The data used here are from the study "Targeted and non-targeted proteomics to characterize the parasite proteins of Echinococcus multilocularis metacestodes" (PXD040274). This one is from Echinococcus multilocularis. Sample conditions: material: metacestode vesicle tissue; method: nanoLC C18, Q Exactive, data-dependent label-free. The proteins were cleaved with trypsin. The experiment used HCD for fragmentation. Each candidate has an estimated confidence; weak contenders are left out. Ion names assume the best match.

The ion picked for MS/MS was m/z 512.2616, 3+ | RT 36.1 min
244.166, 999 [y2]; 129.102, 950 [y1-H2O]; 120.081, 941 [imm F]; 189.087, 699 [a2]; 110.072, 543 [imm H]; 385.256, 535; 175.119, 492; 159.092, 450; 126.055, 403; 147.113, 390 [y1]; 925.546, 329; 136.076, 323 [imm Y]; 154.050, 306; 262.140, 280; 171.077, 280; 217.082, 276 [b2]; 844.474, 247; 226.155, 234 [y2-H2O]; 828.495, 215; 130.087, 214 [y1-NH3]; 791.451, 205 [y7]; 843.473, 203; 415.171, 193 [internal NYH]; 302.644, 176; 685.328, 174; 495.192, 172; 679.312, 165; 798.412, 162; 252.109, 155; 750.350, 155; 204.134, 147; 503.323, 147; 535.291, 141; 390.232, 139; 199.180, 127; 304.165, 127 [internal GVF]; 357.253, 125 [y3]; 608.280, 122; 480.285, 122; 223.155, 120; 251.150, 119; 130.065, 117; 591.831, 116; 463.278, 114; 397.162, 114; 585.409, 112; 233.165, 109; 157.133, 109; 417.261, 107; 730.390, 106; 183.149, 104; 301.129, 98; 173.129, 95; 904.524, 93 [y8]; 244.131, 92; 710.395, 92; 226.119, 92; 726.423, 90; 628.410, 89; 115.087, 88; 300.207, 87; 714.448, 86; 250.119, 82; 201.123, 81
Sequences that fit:
  SENYHIGVFMLPK, probability 99%
Theoretical neutral mass: 1533.7650 Da; Precursor mass error: -1.3 ppm; Intensity explained: 43%; Bond coverage: 6 of 12; Protein match: Adenosylhomocysteinase (EmuJ_000076900, A0A087VXV3); Position in protein: 374-386; Observed mass: 1533.763 Da; Order not fixed by the main ion series: S1-E2, N3-H5, G7-M10